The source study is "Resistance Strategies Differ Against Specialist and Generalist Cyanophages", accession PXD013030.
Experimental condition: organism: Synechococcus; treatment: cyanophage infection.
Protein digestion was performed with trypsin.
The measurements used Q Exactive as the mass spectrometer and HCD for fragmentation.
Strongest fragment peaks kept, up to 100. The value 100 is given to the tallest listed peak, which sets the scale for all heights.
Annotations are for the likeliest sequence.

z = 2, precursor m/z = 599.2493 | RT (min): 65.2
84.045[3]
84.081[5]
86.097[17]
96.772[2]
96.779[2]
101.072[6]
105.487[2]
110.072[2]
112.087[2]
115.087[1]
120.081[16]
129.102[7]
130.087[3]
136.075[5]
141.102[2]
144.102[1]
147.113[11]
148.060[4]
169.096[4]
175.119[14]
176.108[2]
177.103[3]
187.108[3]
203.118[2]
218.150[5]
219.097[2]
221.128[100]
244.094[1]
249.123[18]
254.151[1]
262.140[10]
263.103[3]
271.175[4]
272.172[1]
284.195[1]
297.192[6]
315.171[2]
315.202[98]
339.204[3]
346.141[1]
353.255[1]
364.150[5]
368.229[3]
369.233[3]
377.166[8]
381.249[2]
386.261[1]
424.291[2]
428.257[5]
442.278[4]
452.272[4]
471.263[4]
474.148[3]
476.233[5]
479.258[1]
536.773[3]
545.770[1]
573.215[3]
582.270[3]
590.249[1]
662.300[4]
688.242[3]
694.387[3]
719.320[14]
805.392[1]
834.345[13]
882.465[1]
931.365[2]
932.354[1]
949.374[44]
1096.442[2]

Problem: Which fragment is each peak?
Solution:
y1 +K 147.11
y2 +D 262.14
y3 +D 377.17
y4 +V 476.23
y6 +GE 662.30
y7 +G 719.32
y8 +D 834.35
y9 +D 949.37
y10 +F 1096.44
b2 +TF 249.12
b3 +D 364.15
y1-H2O 129.10
y1-NH3 130.09
y9-H2O 931.37
y9-NH3 932.35
b3-H2O 346.14
a2 221.13
parent-H2O++ 590.25
internal GGE 244.09
internal FD 263.10
Imm-E-H2O 84.05
Imm-K-NH3 84.08
Imm-F 120.08

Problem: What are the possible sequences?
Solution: TFDDGGEVDDK (confidence 99%)

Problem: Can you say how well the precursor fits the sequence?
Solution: Theoretical m/z = 599.2489, thus error = +0.6 ppm.

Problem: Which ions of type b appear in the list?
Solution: b2 and b3.